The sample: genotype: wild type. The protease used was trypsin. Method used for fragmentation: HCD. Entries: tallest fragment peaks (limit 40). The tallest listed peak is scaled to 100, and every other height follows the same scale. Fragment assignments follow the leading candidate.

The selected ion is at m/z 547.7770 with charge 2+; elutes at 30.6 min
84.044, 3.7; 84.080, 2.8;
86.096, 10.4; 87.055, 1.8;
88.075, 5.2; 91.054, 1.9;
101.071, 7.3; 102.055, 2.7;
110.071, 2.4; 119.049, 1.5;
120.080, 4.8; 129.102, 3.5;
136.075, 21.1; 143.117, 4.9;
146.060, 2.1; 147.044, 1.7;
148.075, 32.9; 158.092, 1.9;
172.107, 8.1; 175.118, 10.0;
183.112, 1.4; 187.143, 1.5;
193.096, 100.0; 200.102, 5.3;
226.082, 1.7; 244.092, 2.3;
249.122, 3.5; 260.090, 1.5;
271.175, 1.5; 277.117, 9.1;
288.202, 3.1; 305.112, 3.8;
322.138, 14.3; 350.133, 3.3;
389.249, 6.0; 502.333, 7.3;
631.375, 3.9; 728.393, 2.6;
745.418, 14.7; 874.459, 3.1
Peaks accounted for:
- imm E-H2O, 84.044
- imm L/I, 86.096
- imm N, 87.055
- imm E, 102.055
- imm Y, 136.075
- y(1)-NH3+, 158.092
- y(1)+, 175.118
- a(1)+, 193.096
- int EN-H2O, 226.082
- int EN, 244.092
- y(2)-NH3+, 271.175
- y(2)+, 288.202
- a(2)+, 322.138
- b(2)+, 350.133
- y(3)+, 389.249
- y(4)+, 502.333
- y(5)+, 631.375
- y(6)-NH3+, 728.393
- y(6)+, 745.418
- y(7)+, 874.459
Ranked matches:
- [Carbamidomethyl]-YENELTLR, probability 90%
Chemical formula: C47H75N13O17; Monoisotopic mass: 1093.5404 Da; Matched intensity: 67%; Bonds covered: 7 of 7; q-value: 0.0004; Precursor neutral mass: 1093.539 Da; Stretches of unproven order: none